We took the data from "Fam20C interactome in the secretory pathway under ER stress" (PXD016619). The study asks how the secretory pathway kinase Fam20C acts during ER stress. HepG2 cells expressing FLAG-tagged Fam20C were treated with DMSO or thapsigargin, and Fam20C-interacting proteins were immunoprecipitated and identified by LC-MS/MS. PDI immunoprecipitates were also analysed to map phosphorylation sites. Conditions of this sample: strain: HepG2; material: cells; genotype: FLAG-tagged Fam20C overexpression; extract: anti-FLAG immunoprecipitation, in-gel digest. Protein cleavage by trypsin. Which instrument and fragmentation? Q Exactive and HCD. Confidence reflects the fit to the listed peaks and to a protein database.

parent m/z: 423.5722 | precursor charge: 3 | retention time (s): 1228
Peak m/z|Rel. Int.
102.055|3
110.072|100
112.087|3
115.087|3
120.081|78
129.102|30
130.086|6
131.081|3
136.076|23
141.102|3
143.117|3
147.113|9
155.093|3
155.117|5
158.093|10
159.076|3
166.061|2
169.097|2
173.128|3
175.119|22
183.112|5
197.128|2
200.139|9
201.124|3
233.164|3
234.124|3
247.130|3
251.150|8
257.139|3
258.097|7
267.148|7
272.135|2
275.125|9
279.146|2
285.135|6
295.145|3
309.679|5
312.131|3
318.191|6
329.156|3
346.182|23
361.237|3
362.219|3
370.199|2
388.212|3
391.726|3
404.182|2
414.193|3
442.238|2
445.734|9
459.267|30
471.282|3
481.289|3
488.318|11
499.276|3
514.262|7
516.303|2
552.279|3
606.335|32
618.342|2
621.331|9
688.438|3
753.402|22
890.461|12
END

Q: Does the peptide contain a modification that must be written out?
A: The answer is no.

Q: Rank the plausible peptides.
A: KLHHFFIGNR (confidence 0.99)

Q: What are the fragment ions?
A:
110.072 → imm. H
112.087 → imm. R-NH3
120.081 → imm. F
158.093 → y1-NH3
175.119 → y1
247.130 → internal HH-CO
251.150 → internal LH
257.139 → internal HF-CO
267.148 → internal FF-CO
272.135 → y2-NH3
275.125 → internal HH
285.135 → internal HF
295.145 → internal FF
329.156 → y3-NH3
346.182 → y3
361.237 → b3-H2O
362.219 → b3-NH3
442.238 → y4-NH3
445.734 → y7++
459.267 → y4
499.276 → b4-NH3
514.262 → y8++
516.303 → b4
606.335 → y5
753.402 → y6
890.461 → y7

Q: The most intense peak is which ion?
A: The signal at m/z 110.072 is annotated imm. H: the immonium ion of histidine.